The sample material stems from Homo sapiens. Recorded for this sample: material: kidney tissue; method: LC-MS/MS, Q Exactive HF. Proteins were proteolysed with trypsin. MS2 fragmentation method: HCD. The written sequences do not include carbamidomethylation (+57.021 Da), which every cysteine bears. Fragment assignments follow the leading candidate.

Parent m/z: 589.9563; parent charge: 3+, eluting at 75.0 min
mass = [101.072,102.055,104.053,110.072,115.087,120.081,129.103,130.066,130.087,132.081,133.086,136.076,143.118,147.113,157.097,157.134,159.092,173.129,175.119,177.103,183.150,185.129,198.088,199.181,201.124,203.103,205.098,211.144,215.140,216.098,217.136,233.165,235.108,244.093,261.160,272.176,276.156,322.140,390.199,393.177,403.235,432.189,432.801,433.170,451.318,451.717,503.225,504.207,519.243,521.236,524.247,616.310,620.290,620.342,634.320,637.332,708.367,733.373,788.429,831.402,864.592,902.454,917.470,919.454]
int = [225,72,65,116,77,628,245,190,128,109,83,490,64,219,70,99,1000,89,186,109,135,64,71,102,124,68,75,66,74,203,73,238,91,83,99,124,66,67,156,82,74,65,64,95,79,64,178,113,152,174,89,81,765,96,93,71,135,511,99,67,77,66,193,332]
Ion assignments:
imm W: 159.092
y5: 620.290
y6: 733.373
imm Y: 136.076
y7: 919.454
y1-H2O: 129.103
a1: 101.072
y1: 147.113
b2: 216.098
b5-H2O: 503.225
b5: 521.236
y3: 390.199
y4: 519.243
y1-NH3: 130.087
internal LS: 201.124
b5-NH3: 504.207
internal AL-CO: 157.134
b4-NH3: 433.170
b6: 634.320
internal AY: 235.108
internal LS-CO: 173.129
internal EN: 244.093
internal SAYA: 393.177
b6-H2O: 616.310
internal IT: 215.140
imm E: 102.055
b2-H2O: 198.088
b8-H2O: 831.402
internal SAY: 322.140
y2: 276.156
b4-H2O: 432.189
y7-NH3^2+: 451.717
internal AL: 185.129
Ranking:
1) QSAYALSQWITENEK [99%]
Error: -0.3 ppm
Share of listed intensity explained: 63%
Cleavages seen: 10 of 14
Protein match: Interferon-induced helicase C domain-containing protein 1 (IFIH1, Q9BYX4)
Observed mass: 1766.847 Da
Residues the ladder does not order: Q1-S2, A3-A5, S7-Q8